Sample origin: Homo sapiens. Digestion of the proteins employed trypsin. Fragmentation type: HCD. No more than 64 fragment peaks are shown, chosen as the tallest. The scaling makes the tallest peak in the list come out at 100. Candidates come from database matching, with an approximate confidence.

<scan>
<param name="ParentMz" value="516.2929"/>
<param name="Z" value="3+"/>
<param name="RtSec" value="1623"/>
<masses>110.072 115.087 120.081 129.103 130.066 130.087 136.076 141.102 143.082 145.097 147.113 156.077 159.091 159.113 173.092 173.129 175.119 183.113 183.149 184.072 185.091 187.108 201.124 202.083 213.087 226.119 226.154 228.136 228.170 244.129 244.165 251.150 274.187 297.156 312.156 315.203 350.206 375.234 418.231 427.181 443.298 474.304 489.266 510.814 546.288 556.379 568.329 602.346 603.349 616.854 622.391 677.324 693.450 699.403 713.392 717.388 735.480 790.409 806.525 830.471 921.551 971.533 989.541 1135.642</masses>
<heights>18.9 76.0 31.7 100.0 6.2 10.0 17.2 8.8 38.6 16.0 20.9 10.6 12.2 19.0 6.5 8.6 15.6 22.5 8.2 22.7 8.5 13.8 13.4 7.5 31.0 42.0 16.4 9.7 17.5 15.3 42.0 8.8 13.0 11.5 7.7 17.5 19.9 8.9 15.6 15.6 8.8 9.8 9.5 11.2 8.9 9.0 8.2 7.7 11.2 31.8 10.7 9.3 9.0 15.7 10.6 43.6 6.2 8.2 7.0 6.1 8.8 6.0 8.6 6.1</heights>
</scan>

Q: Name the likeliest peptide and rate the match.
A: [+43.0058]-VTAPDVDLHLKAPK
Assignment confidence: 0.99
Also possible: none

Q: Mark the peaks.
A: 110.072 imm H; 115.087 a1; 129.103 y1-H2O; 130.087 y1-NH3; 143.082 b1; 147.113 y1; 226.119 b2-H2O; 226.154 y2-H2O; 244.129 b2; 244.165 y2; 297.156 b3-H2O; 312.156 internal PDV; 315.203 y3; 427.181 internal PDVD; 443.298 y4; 510.814 y9(2+); 556.379 y5; 568.329 y10(2+); 616.854 y11(2+); 677.324 internal PDVDLH; 806.525 y7; 921.551 y8; 1135.642 y10

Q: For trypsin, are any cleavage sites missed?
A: The count is 1, after K11.